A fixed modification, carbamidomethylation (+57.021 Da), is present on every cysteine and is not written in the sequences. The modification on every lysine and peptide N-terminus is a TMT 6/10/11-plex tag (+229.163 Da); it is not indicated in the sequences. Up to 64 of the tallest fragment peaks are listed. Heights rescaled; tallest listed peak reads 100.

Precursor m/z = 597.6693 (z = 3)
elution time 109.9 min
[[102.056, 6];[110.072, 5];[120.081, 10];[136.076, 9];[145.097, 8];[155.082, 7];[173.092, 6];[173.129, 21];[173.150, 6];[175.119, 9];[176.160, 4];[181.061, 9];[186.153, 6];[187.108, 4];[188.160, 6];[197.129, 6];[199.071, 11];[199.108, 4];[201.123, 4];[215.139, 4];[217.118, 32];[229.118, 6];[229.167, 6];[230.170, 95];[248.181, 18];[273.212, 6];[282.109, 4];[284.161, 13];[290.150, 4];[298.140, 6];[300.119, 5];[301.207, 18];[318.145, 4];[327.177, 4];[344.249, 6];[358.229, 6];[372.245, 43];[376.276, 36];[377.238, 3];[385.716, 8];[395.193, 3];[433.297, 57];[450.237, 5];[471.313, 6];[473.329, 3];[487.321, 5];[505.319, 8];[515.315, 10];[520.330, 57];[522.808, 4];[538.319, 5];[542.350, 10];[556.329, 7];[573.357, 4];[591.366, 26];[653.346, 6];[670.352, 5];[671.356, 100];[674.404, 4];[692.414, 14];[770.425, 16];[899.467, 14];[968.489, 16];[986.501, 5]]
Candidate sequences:
  AAPSDVESLTASGK, probability 99%
Elemental formula: C71[13C]8H133N17[15N]2O27 | Monoisotopic mass: 1789.9827 Da | Precursor error: +1.9 ppm | Matched intensity: 71% | Cleavages seen: 12 of 13 | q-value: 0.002 | Precursor neutral mass: 1789.986 Da
Labelled peaks:
y1+: 376.28
y2+: 433.30
y3+: 520.33
y4+: 591.37
y5+: 692.41
b1+: 301.21
b2+: 372.25
b4+: 556.33
b5+: 671.36
b6+: 770.43
b7+: 899.47
b8+: 986.50
y4-H2O+: 573.36
y5-H2O+: 674.40
b4-H2O+: 538.32
b5-H2O+: 653.35
b8-H2O+: 968.49
a1+: 273.21
a2+: 344.25
internal-TA-CO: 145.10
internal-TA-H2O: 155.08
internal-TA: 173.09
internal-SL-CO: 173.13
internal-LT-H2O: 197.13
internal-SL: 201.12
internal-LT: 215.14
internal-VE: 229.12
internal-PSD-H2O: 282.11
internal-PSD: 300.12
imm. E: 102.06
tag ion: 230.17

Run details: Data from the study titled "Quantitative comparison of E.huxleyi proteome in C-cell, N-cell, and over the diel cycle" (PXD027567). The sample comes from Emiliania huxleyi. Digest: trypsin. How were the spectra acquired? On Q Exactive HF, using HCD.